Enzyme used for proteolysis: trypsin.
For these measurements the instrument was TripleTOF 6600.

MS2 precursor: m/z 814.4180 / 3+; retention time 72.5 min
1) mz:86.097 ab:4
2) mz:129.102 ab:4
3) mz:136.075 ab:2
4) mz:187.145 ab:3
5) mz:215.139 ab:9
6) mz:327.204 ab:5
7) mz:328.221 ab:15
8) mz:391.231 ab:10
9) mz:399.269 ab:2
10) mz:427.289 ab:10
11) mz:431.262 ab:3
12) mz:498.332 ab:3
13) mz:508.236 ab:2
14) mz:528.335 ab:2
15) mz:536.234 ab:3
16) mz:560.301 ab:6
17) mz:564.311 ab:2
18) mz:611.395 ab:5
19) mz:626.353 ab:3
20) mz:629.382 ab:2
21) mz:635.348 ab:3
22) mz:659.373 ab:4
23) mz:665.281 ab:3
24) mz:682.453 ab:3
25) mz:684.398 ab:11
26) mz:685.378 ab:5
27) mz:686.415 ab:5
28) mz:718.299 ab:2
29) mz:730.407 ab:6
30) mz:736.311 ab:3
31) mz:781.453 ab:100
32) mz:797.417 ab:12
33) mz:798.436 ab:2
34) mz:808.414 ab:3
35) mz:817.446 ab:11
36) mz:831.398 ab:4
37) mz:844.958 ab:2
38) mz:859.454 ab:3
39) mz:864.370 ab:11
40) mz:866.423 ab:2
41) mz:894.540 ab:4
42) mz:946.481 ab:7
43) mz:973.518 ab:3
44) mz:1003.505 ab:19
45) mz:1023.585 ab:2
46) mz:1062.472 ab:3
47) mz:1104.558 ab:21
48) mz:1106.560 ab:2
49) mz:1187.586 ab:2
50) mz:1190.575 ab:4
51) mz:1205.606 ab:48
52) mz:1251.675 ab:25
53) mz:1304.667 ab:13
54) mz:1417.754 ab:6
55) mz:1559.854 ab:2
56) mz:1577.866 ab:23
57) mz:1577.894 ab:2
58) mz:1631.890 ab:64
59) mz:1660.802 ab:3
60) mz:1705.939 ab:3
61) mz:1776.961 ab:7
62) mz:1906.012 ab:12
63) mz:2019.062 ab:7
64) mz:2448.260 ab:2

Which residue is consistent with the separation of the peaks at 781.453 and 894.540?
The residue matching the gap of 113.087 is leucine or isoleucine (L/I), residue mass 113.084.

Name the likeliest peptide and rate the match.
GSDYLEAQPTKPMELPPGVNVAK - 0.99

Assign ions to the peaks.
  86.097 imm(L/I)
  129.102 y1-H2O
  136.075 imm(Y)
  327.204 int(PTK)
  391.231 y8 2+
  431.262 y4
  508.236 a5
  536.234 b5
  564.311 int(PPGVNV)
  626.353 y12 2+
  665.281 b6
  684.398 y7
  718.299 b7-H2O
  736.311 b7
  781.453 y8
  808.414 p-H2O 3+
  844.958 y16-NH3 2+
  864.370 b8
  894.540 y9
  1023.585 y10
  1062.472 b10
  1190.575 b11
  1251.675 y12
  1559.854 y15-H2O
  1577.866 y15
  1660.802 b15
  1705.939 y16
  1776.961 y17
  1906.012 y18
  2019.062 y19

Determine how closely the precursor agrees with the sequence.
Calculation gives m/z 814.4175, hence an error of +0.6 ppm.

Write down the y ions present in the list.
y4, y7, y8, y9, y10, y12, y15, y16, y17, y18 and y19.